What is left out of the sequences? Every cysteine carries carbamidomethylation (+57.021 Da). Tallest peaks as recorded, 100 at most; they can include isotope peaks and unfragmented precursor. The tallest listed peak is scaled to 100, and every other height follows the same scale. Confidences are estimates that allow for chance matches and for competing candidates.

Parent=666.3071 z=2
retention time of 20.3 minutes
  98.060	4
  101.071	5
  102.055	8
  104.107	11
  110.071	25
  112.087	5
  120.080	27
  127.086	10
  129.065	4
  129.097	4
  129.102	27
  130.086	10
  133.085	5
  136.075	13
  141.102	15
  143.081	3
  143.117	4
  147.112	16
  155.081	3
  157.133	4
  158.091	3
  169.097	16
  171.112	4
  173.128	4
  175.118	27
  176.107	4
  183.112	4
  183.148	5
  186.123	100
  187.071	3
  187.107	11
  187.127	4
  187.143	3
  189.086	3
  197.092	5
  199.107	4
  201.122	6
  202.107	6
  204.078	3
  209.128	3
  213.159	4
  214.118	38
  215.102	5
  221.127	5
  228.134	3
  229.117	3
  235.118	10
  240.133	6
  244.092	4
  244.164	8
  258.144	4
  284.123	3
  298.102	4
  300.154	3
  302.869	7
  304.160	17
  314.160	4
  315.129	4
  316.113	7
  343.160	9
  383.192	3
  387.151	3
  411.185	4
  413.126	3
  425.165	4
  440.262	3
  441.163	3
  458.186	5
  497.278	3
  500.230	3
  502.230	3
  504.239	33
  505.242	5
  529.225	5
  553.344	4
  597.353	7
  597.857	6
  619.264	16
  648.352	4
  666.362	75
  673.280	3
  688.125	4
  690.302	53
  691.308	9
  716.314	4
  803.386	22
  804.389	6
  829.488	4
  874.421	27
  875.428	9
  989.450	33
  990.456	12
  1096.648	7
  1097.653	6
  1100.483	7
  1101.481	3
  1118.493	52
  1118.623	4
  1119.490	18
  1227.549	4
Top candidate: NVQ(deam)DAIADAEQ(deam)R
Assignment confidence: firm, 99%
Other possibilities: none
Mods: deamidation on Q3 and deamidation on Q11
Precursor error: -0.3 ppm
Share of listed intensity explained: 54%
Bonds covered: 9 of 11
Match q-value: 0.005
Source protein: Keratin, type II cytoskeletal 2 epidermal (KRT2, P35908)
Position in protein: 419-430
Order taken from the database: N1-V2, A9-E10
Annotation:
mz,ion
102.055,imm. E
112.087,imm. R-NH3
158.091,y1-NH3
175.118,y1
186.123,a2
187.071,internal DA
187.127,a2 iso1
197.092,b2-NH3
201.122,internal VQ(deam)-CO
214.118,b2
229.117,internal VQ(deam)
300.154,internal DAI
304.160,y2
316.113,internal Q(deam)DA
343.160,b3
387.151,internal ADAE
441.163,b4-NH3
458.186,b4
504.239,y4
505.242,y4 iso1
529.225,b5
619.264,y5
673.280,y6-NH3
690.302,y6
691.308,y6 iso1
803.386,y7
804.389,y7 iso1
874.421,y8
875.428,y8 iso1
989.450,y9
990.456,y9 iso1
1100.483,y10-H2O
1101.481,y10-H2O iso1
1118.493,y10
1119.490,y10 iso1

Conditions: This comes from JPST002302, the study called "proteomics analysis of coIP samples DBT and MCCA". The sample originates from Mus musculus. Enzyme: trypsin. Fragment spectra were generated by HCD and measured on Q Exactive.